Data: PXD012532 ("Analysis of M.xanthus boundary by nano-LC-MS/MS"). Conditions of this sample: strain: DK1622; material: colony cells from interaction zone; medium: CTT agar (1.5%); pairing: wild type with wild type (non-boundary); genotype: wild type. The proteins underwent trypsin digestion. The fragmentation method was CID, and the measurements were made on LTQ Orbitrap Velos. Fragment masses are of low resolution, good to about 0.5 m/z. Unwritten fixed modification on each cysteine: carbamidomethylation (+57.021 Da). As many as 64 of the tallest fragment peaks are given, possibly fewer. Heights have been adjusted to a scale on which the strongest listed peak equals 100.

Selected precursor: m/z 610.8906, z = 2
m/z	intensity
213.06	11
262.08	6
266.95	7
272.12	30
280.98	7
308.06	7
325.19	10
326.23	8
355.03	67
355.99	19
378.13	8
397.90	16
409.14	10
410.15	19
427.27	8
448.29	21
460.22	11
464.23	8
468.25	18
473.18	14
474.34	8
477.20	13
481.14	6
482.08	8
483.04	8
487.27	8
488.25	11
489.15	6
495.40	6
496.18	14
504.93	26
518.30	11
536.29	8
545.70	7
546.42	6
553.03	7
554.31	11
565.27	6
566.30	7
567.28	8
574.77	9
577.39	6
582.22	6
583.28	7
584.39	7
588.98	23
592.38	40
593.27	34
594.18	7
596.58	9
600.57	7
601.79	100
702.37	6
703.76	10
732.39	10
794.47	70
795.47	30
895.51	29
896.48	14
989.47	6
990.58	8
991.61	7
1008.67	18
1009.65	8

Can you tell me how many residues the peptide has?
Residue count: 11.

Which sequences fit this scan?
IVLTPTKPVPR (confidence 99%)

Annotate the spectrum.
{"272.12": "y2", "468.25": "y4", "794.47": "y7", "397.90": "y7^2", "895.51": "y8", "448.29": "y8^2", "1008.67": "y9", "504.93": "y9^2", "554.31": "y10^2", "213.06": "b2", "326.23": "b3", "427.27": "b4", "990.58": "y9-H2O", "601.79": "parent-H2O^2", "795.47": "y7 M+1", "896.48": "y8 M+1", "1009.65": "y9 M+1"}

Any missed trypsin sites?
No missed cleavages.

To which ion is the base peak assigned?
m/z 601.79 is labelled parent-H2O^2, which refers to the whole peptide after loss of water.

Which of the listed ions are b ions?
b2, b3 and b4.